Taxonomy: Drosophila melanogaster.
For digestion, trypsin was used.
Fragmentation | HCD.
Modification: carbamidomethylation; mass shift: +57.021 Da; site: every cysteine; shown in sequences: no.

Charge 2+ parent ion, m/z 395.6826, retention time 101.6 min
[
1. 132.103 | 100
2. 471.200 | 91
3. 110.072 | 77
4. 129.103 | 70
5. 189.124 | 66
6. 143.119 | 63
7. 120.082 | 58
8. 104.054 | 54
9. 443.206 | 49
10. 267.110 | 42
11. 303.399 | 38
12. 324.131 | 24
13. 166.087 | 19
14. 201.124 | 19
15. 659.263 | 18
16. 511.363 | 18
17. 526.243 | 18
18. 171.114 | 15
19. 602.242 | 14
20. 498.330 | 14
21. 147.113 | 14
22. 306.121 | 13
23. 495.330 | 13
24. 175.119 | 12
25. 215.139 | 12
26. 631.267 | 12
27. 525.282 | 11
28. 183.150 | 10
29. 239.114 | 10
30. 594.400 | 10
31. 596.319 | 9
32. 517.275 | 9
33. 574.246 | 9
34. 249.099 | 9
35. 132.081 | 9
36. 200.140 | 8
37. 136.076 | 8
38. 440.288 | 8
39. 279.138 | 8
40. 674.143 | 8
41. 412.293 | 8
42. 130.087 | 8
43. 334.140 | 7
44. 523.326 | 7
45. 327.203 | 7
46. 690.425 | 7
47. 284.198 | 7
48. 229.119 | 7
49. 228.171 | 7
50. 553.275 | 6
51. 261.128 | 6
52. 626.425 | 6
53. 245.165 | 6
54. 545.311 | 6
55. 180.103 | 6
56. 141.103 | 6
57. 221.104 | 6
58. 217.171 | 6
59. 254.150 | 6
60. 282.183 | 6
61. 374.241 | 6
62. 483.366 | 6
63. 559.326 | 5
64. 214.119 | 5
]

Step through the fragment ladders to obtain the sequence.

In neutral form, the 2+ precursor at m/z 395.6826 has a mass of 789.351 Da.

b ladder, read from the N-terminal end, beginning with a proton (1.007):
b2 267.110: +266.103 = possibly E + H
b3 324.131: +57.021 = G
b4 471.200: +147.069 = F
b5 602.242: +131.042 = M
b6 659.263: +57.021 = G
Last b -> MH+ - H2O (whole peptide): 113.08 = L/I

So far the sequence reads (266.103 Da)GFMGL, with masses in place of the unread parts. L = Leu or Ile.

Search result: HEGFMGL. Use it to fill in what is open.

266.103: HE, 266.102 by calculation
Total: 789.348 Da calculated, 789.351 Da from the precursor.

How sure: very likely, 95%
Peak assignments:
- imm M, 104.05
- imm H, 110.07
- imm F, 120.08
- y1, 132.10
- y2-H2O, 171.11
- y2, 189.12
- a2, 239.11
- b2-H2O, 249.10
- b2, 267.11
- b3-H2O, 306.12
- b3, 324.13
- int. EGF, 334.14
- a4, 443.21
- b4, 471.20
- a5, 574.25
- b5, 602.24
- a6, 631.27
- b6, 659.26